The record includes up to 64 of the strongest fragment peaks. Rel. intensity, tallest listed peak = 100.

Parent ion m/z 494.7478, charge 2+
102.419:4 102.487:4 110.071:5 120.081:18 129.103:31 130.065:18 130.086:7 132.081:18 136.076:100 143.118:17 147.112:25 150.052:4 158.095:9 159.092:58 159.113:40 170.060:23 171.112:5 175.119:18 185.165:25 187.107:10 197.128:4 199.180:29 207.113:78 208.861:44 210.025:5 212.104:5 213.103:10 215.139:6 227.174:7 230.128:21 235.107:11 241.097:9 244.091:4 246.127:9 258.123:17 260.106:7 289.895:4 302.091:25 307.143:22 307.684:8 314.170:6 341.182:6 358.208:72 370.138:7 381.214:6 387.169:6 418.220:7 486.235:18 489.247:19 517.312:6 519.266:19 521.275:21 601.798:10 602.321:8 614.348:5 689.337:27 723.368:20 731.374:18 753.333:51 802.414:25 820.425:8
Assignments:
y1 +K: 147.11
y3 +PN: 358.21
y4 +M: 489.25
y6 +EI: 731.37
y7 +A: 802.41
b2 +WA: 258.12
b3 +E: 387.17
y1-H2O: 129.10
y1-NH3: 130.09
y3-NH3: 341.18
a2: 230.13
p-NH3++: 486.24
int AEI: 314.17
Imm-W: 159.09
First choice: WAEIMPNK
Match confidence: 99%
Mods: none; Theoretical neutral mass: 987.4848 Da; Matched intensity: 29%; Bond coverage: 6 of 7; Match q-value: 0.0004; Protein match: D-alanine--D-alanyl carrier protein ligase (dltA, A0A3S6QSW9); Location: 28-35; Order not fixed by the main ion series: P6-N7

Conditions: Peptides were produced with trypsin as the protease. Measured on Q Exactive HF (HCD).